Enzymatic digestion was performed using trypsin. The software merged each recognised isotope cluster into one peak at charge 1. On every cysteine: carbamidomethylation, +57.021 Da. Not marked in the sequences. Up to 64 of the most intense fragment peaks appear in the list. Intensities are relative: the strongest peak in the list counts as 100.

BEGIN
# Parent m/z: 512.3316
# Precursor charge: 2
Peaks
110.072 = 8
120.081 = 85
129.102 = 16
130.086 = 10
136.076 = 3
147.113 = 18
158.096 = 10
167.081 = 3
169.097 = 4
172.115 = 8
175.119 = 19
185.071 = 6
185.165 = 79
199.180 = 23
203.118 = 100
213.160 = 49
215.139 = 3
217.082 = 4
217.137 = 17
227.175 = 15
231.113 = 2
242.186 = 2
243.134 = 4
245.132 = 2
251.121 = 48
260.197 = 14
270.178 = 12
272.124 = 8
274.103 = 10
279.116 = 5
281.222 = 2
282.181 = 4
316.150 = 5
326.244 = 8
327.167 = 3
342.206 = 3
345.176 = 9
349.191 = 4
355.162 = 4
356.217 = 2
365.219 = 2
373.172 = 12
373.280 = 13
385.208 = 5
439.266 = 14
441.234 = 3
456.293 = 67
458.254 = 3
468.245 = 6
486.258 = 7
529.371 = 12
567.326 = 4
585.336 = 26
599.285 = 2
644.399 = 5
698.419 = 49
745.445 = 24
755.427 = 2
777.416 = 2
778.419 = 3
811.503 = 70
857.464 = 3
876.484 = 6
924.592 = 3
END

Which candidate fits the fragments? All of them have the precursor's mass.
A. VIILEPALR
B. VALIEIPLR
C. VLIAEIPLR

Answer: A (VIILEPALR).

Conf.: 99%
Interpreted peaks:
y(1): 175.119
a(2): 185.165
b(2): 213.160
int PAL: 282.181
b(3): 326.244
int ILE: 356.217
y(4)-17: 439.266
y(4): 456.293
y(5)-18: 567.326
y(5): 585.336
y(6): 698.419
y(7): 811.503
y(8): 924.592